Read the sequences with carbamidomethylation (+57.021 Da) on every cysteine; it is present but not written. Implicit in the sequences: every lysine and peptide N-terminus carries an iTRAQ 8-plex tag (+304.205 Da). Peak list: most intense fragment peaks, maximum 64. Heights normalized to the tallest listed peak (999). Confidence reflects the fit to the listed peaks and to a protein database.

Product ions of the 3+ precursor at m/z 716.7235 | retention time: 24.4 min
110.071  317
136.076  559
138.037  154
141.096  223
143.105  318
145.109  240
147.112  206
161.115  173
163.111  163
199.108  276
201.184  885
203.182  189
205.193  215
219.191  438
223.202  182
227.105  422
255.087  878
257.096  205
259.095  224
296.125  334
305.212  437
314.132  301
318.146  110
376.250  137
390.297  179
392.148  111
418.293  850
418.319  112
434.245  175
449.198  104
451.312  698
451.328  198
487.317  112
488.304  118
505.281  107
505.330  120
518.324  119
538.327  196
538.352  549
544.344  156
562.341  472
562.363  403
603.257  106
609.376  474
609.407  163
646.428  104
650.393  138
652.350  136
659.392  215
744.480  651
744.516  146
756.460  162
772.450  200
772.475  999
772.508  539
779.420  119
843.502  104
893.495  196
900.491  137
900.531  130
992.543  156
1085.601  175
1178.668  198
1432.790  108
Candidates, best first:
- ISGPIPESYGSFASK: 99%
Elemental formula: C84[13C]14H154N22[15N]2O29
Theoretical neutral mass: 2147.1724 Da
Backbone bonds with an ion: 12 of 14
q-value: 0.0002
Organism: Arachis hypogaea
Stretches of unproven order: P6-S8
Matched peaks:
110.071  317 (none)
136.076  559 (Y immonium)
138.037  154 (none)
141.096  223 (none)
143.105  318 (none)
145.109  240 (none)
147.112  206 (none)
161.115  173 (none)
163.111  163 (none)
199.108  276 (none)
201.184  885 (none)
203.182  189 (none)
205.193  215 (none)
219.191  438 (none)
223.202  182 (none)
227.105  422 (none)
255.087  878 (none)
257.096  205 (none)
259.095  224 (none)
296.125  334 (none)
305.212  437 (none)
314.132  301 (PES internal)
318.146  110 (none)
376.250  137 (none)
390.297  179 (a1)
392.148  111 (none)
418.293  850 (b1)
418.319  112 (none)
434.245  175 (none)
449.198  104 (none)
451.312  698 (y1)
451.328  198 (none)
487.317  112 (b2-H2O)
488.304  118 (none)
505.281  107 (none)
505.330  120 (b2)
518.324  119 (none)
538.327  196 (none)
538.352  549 (y2)
544.344  156 (b3-H2O)
562.341  472 (b3)
562.363  403 (none)
603.257  106 (none)
609.376  474 (y3)
609.407  163 (none)
646.428  104 (none)
650.393  138 (none)
652.350  136 (none)
659.392  215 (b4)
744.480  651 (a5)
744.516  146 (none)
756.460  162 (y4)
772.450  200 (none)
772.475  999 (b5)
772.508  539 (none)
779.420  119 (none)
843.502  104 (y5)
893.495  196 (none)
900.491  137 (y6)
900.531  130 (none)
992.543  156 (none)
1085.601  175 (b8)
1178.668  198 (none)
1432.790  108 (none)

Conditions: Sample from Arachis hypogaea. Experimental condition: run type: fraction series; material: shell; extract: high-pH reversed-phase peptide fraction; itraq channels: mixed treatment conditions. The sample was digested using trypsin. Measurements were performed with TripleTOF 5600 as the instrument.